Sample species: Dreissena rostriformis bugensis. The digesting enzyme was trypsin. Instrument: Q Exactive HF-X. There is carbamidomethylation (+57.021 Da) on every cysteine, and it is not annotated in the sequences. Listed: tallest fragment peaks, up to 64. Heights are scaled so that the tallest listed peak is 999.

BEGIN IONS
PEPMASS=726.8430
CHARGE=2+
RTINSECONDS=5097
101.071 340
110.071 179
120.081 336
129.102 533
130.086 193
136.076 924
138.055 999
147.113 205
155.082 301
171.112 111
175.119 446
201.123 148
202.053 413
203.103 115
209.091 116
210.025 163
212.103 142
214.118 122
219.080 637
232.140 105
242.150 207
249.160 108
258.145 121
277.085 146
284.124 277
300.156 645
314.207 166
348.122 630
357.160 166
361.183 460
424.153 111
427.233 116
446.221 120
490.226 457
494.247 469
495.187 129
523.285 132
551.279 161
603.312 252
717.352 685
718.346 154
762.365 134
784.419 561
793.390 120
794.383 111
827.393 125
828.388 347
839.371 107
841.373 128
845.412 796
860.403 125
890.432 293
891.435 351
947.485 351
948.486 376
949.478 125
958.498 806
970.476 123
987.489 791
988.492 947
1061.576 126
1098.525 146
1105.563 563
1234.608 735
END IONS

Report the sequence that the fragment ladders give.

Precursor (2+) at m/z 726.8430: neutral mass 1451.671 Da.

For the y series, read from the C-terminus and start from water plus a proton (19.018):
y1 175.119: +156.101 = R
y ion 361.183: +186.064 = a gap (could be W, or A + D, or E + G, in either order)
y ion 490.226: +129.043 = E
y ion 603.312: +113.086 = L/I
y ion 717.352: +114.040 = N
y ion 845.412: +128.060 = Q
y ion 958.498: +113.086 = L/I
y ion 1105.563: +147.065 = F
y ion 1234.608: +129.045 = E
Between the last y ion and the whole peptide (MH+): 218.07 = a gap (could be A + M(+15.99), or M + S, in either order)

Stepping through the b ions from the N-terminus, beginning from a proton (1.007):
b2 219.080: +218.073 = a gap (could be A + M(+15.99), or M + S, in either order)
b3 348.122: +129.042 = E
b4 495.187: +147.065 = F

Together the steps give <218.073>EFLQNLE<186.064>R, with each open stretch written as its mass. Each L may be isoleucine.

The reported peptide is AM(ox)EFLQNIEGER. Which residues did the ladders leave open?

218.073 Da is AM(ox), whose residues add up to 218.073.
186.064 Da is GE, whose residues add up to 186.064.
Whole peptide: calculated 1451.671 Da, measured 1451.671.

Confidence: 0.99
Interpreted peaks: 958.498 = y8, 845.412 = y7, 1234.608 = y10, 717.352 = y6, 300.156 = IEG internal, 219.080 = b2, 348.122 = b3, 1105.563 = y9, 361.183 = y3, 490.226 = y4, 175.119 = y1, 828.388 = y7-NH3, 101.071 = Imm-Q, 120.081 = Imm-F, 155.082 = b2-CH4SO, 284.124 = b3-CH4SO, 603.312 = y5, 495.187 = b4, 827.393 = y7-H2O, 424.153 = M(ox)EF internal
Further peaks fit a co-eluting peptide: KVNVEVDYIQPPNQGFAEK, charge 3, m/z 725.71; its peaks: 147.113 = y1, 551.279 = y5, 784.419 = b7, 793.390 = y7, 890.432 = y8, 947.485 = b8, 987.489 = y9